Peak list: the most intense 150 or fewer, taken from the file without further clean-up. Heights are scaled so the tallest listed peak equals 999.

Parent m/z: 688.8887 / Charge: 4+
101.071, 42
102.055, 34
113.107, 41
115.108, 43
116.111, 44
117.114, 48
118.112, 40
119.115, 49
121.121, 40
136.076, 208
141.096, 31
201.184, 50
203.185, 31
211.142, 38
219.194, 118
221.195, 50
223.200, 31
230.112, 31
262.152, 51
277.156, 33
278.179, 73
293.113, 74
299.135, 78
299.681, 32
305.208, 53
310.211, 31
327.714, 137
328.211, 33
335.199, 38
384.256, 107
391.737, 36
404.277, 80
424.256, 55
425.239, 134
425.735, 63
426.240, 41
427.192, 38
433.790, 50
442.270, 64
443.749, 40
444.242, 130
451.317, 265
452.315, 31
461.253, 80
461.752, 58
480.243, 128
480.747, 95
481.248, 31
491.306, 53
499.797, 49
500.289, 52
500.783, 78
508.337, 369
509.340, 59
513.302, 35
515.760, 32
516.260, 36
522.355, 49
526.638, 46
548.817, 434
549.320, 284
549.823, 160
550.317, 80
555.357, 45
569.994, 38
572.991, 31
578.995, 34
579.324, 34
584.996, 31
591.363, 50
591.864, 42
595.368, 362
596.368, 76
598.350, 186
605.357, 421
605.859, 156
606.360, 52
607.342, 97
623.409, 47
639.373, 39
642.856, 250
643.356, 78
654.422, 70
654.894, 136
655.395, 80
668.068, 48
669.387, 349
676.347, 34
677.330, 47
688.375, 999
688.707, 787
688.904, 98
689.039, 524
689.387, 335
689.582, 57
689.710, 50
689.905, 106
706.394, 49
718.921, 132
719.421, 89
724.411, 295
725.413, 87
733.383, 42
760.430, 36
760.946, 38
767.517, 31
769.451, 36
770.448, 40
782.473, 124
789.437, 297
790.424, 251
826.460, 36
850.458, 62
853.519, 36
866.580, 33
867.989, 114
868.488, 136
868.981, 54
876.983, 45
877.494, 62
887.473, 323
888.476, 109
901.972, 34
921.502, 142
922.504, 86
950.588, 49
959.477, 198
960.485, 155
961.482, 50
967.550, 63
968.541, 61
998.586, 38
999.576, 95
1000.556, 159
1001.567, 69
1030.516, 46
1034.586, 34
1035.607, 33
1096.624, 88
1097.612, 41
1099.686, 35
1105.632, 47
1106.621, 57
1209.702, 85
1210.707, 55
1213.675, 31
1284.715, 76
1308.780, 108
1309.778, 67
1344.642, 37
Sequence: (+304.21)-HIVIVDDLVQTGGTLYESGK(+304.21)
Match probability: 99%
Alternative assignments: nothing close
Chemical formula: C109[13C]14H202N30[15N]2O38
Monoisotopic mass: 2751.5268 Da
Share of listed intensity explained: 44%
Cleavages seen: 18 of 19
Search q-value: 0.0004
Protein match: Phosphoribosyltransferase domain-containing protein (PTTT1_LOCUS5236, A0A8J9T5S3)
Protein positions: 204-223
Residues whose order the peaks leave open: none
Matched peaks: 548.817 (b7^2+) | 605.357 (b8^2+) | 508.337 (y2) | 595.368 (y3) | 887.473 (y5) | 789.437 (b12-NH3^2+) | 724.411 (y4) | 549.320 (b7^2+ M+1) | 451.317 (y1) | 136.076 (immonium Y) | 549.823 (b7^2+ M+2) | 1000.556 (y6) | 605.859 (b8^2+ M+1) | 327.714 (b3^2+) | 868.488 (b14-H2O^2+ M+1) | 654.894 (b9^2+) | 718.921 (b10^2+) | 444.242 (y5^2+) | 867.989 (b14-H2O^2+) | 888.476 (y5 M+1) | 1308.780 (b9) | 384.256 (b4^2+) | 719.421 (b10^2+ M+1) | 1096.624 (b7) | 725.413 (y4 M+1) | 1209.702 (b8) | 655.395 (b9^2+ M+1) | 500.783 (y6^2+) | 596.368 (y3 M+1) | 293.113 (internal YE) | 278.179 (b2^2+) | 654.422 (b3) | 1001.567 (y6 M+1) | 1309.778 (b9 M+1) | 442.270 (b1) | 509.340 (y2 M+1) | 1210.707 (b8 M+1) | 491.306 (b6^2+) | 606.360 (b8^2+ M+2) | 433.790 (b5^2+) | 706.394 (y4-H2O) | 119.115 (reporter ion) | 117.114 (reporter ion) | 876.983 (b14^2+) | 555.357 (b2) | 116.111 (reporter ion) | 115.108 (reporter ion) | 101.071 (immonium Q) | 113.107 (reporter ion) | 118.112 (reporter ion) | 121.121 (reporter ion) | 769.451 (b11^2+) | 826.460 (b13^2+) | 102.055 (immonium E) | 277.156 (internal LY) | 866.580 (b5) | 230.112 (internal QT)

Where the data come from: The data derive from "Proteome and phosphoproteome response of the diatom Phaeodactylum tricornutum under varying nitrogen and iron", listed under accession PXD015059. The sample derives from Phaeodactylum tricornutum. Recorded for this sample: material: cells. Proteins were digested with trypsin. Note that the instrument was LTQ Orbitrap Velos.